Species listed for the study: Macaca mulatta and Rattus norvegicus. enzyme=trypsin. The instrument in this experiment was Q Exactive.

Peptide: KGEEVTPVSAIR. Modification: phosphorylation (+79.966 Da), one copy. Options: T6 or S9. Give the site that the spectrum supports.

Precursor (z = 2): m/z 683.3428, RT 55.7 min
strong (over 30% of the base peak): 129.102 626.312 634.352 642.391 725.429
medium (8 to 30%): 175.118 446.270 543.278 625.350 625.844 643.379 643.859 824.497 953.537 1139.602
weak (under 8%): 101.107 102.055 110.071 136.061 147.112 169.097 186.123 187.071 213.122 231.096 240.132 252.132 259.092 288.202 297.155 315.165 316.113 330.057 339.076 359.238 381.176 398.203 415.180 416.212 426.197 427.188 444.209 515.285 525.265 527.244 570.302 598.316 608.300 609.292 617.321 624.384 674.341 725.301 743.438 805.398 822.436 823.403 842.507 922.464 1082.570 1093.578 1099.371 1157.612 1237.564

Placement on T6 fits y4+ at 446.270 and y6+ at 642.391; placement on S9 does not. The peptide is KGEEVT[Phospho]PVSAIR, with the modification on T6.

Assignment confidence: near certain, 99%
Fragment assignments: 175.118 y1+; 288.202 y2+; 359.238 y3+; 446.270 y4+; 642.391 y6+; 823.403 y7+; 922.464 y8+; 186.123 b2+; 315.165 b3+; 444.209 b4+; 543.278 b5+; 624.384 y6-H2O+; 725.429 y7-H3PO4+; 805.398 y7-H2O+; 824.497 y8-H3PO4+; 953.537 y9-H3PO4+; 1082.570 y10-H3PO4+; 1139.602 y11-H3PO4+; 570.302 y11-H3PO4++; 169.097 b2-NH3+; 297.155 b3-H2O+; 426.197 b4-H2O+; 525.265 b5-H2O+; 626.312 b6-H3PO4+; 822.436 b8-H3PO4+; 1093.578 b11-H3PO4+; 101.107 a1+; 416.212 a4+; 634.352 prec-H3PO4++; 674.341 prec-H2O++; 187.071 internal GE; 231.096 internal EE-CO; 259.092 internal EE; 316.113 internal GEE; 415.180 internal GEEV; 102.055 Imm-E